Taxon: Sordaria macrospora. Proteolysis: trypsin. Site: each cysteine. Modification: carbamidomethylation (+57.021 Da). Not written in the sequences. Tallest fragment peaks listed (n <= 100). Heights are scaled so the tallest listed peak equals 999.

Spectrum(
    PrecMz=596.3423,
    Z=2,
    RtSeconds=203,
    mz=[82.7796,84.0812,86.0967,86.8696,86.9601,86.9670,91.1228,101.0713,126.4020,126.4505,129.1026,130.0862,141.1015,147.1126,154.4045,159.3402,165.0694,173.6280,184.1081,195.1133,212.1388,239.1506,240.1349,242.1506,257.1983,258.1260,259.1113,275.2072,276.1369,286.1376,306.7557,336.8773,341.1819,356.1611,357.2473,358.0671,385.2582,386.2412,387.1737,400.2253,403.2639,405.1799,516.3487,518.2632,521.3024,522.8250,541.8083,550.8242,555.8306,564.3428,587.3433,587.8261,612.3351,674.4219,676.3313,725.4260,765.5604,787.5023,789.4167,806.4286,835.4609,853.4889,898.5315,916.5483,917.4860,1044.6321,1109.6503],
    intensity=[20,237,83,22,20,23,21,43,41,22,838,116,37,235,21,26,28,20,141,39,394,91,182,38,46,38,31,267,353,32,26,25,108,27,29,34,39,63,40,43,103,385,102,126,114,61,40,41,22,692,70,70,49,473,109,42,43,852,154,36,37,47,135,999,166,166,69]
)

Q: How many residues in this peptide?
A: 10 amino acid residues.

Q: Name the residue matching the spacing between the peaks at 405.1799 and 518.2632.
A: Measured gap 113.0833 versus residue mass 113.0841: a match to leucine or isoleucine (L/I).

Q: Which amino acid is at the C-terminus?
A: Lysine [K].

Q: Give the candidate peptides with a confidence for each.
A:
1. M[Oxidation]KELSALQKK (prob. 99%)

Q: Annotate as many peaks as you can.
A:
| m/z | ion |
|---|---|
| 147.1126 | y1 +K |
| 275.2072 | y2 +K |
| 403.2639 | y3 +Q |
| 516.3487 | y4 +L |
| 674.4219 | y6 +SA |
| 787.5023 | y7 +L |
| 916.5483 | y8 +E |
| 1044.6321 | y9 +K |
| 522.8250 | y9++ |
| 276.1369 | b2 +M[Oxidation]K |
| 405.1799 | b3 +E |
| 518.2632 | b4 +L |
| 676.3313 | b6 +SA |
| 789.4167 | b7 +L |
| 129.1026 | y1-H2O |
| 130.0862 | y1-NH3 |
| 257.1983 | y2-H2O |
| 385.2582 | y3-H2O |
| 386.2412 | y3-NH3 |
| 898.5315 | y8-H2O |
| 212.1388 | b2-CH4SO |
| 258.1260 | b2-H2O |
| 259.1113 | b2-NH3 |
| 341.1819 | b3-CH4SO |
| 387.1737 | b3-H2O |
| 612.3351 | b6-CH4SO |
| 564.3428 | prec-CH4SO++ |
| 587.8261 | prec-NH3++ |
| 242.1506 | int(LQ) |
| 84.0812 | K-NH3 immonium |
| 86.0967 | L/I immonium |
| 101.0713 | Q immonium |

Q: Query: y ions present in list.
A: y1, y2, y3, y4, y6, y7, y8 and y9.